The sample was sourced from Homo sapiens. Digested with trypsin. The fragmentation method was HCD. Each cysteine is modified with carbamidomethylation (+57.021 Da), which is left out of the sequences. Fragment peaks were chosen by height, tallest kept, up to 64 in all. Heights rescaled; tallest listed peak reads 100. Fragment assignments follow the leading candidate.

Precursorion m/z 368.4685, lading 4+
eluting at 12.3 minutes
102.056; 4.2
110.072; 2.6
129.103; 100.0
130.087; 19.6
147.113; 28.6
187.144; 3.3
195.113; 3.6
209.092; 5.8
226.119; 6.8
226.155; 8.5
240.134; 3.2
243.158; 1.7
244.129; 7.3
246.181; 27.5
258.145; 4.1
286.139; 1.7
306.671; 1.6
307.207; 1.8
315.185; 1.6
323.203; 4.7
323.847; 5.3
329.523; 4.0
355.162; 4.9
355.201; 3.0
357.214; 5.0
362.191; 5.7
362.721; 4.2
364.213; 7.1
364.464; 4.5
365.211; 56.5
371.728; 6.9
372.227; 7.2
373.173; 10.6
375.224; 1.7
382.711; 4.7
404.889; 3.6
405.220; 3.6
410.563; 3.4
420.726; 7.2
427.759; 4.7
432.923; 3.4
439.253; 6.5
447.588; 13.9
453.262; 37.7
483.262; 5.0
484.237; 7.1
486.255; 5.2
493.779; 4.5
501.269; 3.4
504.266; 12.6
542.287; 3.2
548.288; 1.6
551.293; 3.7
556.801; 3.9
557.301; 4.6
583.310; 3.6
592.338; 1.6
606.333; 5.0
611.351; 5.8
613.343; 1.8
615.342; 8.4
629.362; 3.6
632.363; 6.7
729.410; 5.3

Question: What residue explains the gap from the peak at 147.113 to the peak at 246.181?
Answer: Here the gap is 99.068, a match for valine (V) with its residue mass of 99.068.

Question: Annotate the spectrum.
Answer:
mz,ion
147.113,y1
246.181,y2
375.224,y3
504.266,y4
632.363,y5
729.410,y6
365.211,y6²⁺
493.779,y8²⁺
329.523,y8³⁺
551.293,y9²⁺
615.342,y10²⁺
410.563,y10³⁺
453.262,y11³⁺
243.158,b4²⁺
307.207,b5²⁺
371.728,b6²⁺
323.203,b8³⁺
613.343,b10²⁺
129.103,y1-H2O
130.087,y1-NH3
357.214,y3-H2O
486.255,y4-H2O
420.726,y7-H2O²⁺
542.287,y9-H2O²⁺
606.333,y10-H2O²⁺
362.721,b6-H2O²⁺
364.213,precursor-NH3⁴⁺
226.155,internal PK
240.134,internal KE-H2O
244.129,internal KD
258.145,internal KE
355.162,internal DKE-H2O
355.201,internal KEP
372.227,internal KKD
373.173,internal DKE
484.237,internal EPKE
501.269,internal KDKE
583.310,internal PKEEV
102.056,immonium E
364.464,precursor-NH3⁴⁺+i

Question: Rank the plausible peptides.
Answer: IKKDKEPKEEVK
Assignment confidence: 99%

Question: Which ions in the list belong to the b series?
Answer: b4, b5, b6, b8 and b10.

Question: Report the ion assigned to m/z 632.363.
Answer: Peak at m/z 632.363, assigned y5: the last 5 residues (KEEVK), charge 1+.

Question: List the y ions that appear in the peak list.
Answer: y1, y2, y3, y4, y5, y6, y8, y9, y10 and y11.